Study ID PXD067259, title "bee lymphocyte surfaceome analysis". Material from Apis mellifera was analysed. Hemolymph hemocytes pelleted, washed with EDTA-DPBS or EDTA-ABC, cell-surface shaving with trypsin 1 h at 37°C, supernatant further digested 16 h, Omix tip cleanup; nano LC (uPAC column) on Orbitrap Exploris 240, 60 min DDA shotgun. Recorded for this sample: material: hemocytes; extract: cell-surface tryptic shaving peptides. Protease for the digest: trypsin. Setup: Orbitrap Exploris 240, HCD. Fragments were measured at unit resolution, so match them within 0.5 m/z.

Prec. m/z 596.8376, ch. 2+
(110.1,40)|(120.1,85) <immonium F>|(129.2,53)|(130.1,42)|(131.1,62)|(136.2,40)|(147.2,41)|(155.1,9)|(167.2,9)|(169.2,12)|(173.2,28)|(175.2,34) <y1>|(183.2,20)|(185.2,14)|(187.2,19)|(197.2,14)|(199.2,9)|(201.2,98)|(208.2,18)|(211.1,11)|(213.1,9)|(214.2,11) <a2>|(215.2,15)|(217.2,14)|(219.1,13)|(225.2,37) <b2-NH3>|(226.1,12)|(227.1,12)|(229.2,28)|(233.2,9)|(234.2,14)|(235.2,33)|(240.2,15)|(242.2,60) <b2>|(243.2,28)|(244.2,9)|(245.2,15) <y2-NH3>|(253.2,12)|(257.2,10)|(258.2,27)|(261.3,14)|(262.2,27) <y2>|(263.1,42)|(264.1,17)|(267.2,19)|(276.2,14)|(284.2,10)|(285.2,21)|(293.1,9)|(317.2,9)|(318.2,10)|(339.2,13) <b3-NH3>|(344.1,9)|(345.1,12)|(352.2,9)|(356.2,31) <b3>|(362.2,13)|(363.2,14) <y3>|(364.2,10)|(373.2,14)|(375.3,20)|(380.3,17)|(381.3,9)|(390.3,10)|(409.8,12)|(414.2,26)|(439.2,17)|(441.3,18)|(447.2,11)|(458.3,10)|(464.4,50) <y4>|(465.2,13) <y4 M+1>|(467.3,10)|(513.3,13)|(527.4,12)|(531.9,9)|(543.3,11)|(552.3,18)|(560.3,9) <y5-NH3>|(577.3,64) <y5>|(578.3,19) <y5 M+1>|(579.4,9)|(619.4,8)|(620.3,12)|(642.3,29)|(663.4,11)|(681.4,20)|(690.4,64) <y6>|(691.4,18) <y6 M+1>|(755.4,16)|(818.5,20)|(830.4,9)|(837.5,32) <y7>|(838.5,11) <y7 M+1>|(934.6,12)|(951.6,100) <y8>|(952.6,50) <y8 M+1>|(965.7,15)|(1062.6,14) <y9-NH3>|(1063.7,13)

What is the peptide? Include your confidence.
LQNFLLTTSR
Posterior probability: 99%

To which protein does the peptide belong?
Cob(I)yrinic acid a,c-diamide adenosyltransferase, mitochondrial (552180, A0A7M7TG02), residues 192 to 201.

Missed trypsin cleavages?
None were missed.

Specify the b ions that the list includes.
b2 and b3.